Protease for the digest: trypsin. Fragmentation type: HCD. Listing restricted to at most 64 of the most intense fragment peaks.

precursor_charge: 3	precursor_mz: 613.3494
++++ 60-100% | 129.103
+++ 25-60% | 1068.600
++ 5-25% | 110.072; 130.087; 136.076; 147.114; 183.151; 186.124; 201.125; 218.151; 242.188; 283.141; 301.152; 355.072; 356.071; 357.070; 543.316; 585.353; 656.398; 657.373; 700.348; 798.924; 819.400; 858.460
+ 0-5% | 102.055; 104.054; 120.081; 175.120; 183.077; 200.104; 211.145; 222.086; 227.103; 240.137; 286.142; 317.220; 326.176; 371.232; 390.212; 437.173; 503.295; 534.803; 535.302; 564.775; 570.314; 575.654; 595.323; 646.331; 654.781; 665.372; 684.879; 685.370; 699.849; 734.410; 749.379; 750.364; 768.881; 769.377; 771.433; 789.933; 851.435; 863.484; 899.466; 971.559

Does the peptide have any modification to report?
The answer is no.

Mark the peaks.
- 147.114: y1
- 218.151: y2
- 317.220: y3
- 543.316: y5
- 656.398: y6
- 771.433: y7
- 858.460: y8
- 1068.600: y10
- 534.803: y10++
- 684.879: y13++
- 734.410: y14++
- 798.924: y15++
- 575.654: y16+++
- 242.188: b2
- 371.232: b3
- 129.103: y1-H2O
- 130.087: y1-NH3
- 201.125: y2-NH3
- 789.933: y15-H2O++
- 301.152: DGK internal
- 102.055: immonium E
- 535.302: y10++ M+1

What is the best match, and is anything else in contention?
IKEVDGKPLSDLPEVAK, secure, 99%